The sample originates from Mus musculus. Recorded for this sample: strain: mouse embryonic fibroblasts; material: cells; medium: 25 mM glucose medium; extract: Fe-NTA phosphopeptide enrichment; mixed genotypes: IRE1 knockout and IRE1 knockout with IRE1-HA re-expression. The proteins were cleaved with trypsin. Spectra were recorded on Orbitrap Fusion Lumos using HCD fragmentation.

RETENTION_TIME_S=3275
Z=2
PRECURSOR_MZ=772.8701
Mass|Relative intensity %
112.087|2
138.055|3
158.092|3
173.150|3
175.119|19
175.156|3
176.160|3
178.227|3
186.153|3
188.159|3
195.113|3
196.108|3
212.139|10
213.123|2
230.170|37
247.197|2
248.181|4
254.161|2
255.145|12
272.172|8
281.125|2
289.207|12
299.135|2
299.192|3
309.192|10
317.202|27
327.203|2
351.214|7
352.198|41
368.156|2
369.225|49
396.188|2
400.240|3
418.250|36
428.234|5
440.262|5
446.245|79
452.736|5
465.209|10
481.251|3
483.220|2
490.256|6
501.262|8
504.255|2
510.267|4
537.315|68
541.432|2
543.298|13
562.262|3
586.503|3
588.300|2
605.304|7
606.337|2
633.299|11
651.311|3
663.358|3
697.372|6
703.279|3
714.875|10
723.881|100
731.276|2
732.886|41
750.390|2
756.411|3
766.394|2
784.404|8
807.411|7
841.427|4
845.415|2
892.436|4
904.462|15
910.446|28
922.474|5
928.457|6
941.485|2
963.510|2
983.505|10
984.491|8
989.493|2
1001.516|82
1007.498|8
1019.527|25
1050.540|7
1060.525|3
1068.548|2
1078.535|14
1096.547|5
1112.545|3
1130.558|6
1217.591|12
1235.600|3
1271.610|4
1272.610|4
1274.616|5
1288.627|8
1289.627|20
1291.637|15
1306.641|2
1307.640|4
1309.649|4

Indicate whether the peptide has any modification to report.
Yes, specifically a TMT 6/10/11-plex tag on the N-terminus and phosphorylation on S8.

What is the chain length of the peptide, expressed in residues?
It contains 13 residues.

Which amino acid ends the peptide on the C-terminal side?
R (arginine).

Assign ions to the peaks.
175.119	y1 +R
272.172	y2 +P
369.225	y3 +P
440.262	y4 +A
537.315	y5 +P
317.202	b1 +[TMT6plex]-S
446.245	b2 +E
543.298	b3 +P
697.372	b5 +PG
784.404	b6 +S
841.427	b7 +G
158.092	y1-NH3
254.161	y2-H2O
255.145	y2-NH3
351.214	y3-H2O
352.198	y3-NH3
606.337	y6-H3PO4
663.358	y7-H3PO4
750.390	y8-H3PO4
807.411	y9-H3PO4
904.462	y10-H3PO4
452.736	y10-H3PO4²⁺
1001.516	y11-H3PO4
501.262	y11-H3PO4²⁺
1130.558	y12-H3PO4
428.234	b2-H2O
766.394	b6-H2O
910.446	b8-H3PO4
1007.498	b9-H3PO4
1078.535	b10-H3PO4
289.207	a1
418.250	a2
756.411	a6
723.881	p-H3PO4²⁺
195.113	int(PP)
299.135	int(PGSG)
396.188	int(PPGSG)
112.087	immonium R-NH3
230.170	cleaved tag

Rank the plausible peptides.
{"[TMT6plex]-SEPPGSGS[Phospho]PAPPR": "99%"}

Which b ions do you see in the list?
b1, b2, b3, b5, b6 and b7.

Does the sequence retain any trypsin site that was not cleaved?
None were missed.